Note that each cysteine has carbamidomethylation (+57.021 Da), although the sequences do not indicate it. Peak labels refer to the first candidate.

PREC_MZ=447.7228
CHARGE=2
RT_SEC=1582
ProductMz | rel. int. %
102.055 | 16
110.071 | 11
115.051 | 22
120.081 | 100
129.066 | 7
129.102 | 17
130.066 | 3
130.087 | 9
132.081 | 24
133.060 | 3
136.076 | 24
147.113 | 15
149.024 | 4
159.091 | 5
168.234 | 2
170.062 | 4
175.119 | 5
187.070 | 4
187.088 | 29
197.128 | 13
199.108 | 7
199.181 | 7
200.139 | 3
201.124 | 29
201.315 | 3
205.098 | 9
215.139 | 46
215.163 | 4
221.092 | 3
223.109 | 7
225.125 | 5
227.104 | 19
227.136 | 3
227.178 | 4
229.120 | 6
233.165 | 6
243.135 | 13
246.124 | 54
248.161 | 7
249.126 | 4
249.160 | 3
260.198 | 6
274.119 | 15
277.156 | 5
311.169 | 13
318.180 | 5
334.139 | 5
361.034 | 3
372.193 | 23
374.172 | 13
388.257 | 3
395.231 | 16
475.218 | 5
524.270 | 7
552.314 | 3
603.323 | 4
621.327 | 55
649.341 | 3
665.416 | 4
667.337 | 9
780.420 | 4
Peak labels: {"147.11": "y1 +K", "248.16": "y2 +T", "395.23": "y3 +F", "524.27": "y4 +E", "621.33": "y5 +P", "311.17": "y5(2+)", "274.12": "b2 +SW", "129.10": "y1-H2O", "130.09": "y1-NH3", "246.12": "a2", "374.17": "int PEF", "475.22": "int PEFT", "102.06": "imm E", "120.08": "imm F", "159.09": "imm W"}
Best candidate: SWPEFTK
How sure: confident
Molecular formula: C43H59N9O12
Calculated monoisotopic mass: 893.4283 Da
Matched intensity: 46%
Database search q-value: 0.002

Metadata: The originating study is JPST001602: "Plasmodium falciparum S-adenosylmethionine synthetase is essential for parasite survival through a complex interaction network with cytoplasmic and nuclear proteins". Sample details: organism: Plasmodium falciparum; strain: NF54; extract: streptavidin pull-down of biotinylated proteins; method: nanoLC-MS/MS Orbitrap Exploris 480 DDA positive mode. Proteins were digested with trypsin. Acquired with HCD fragmentation.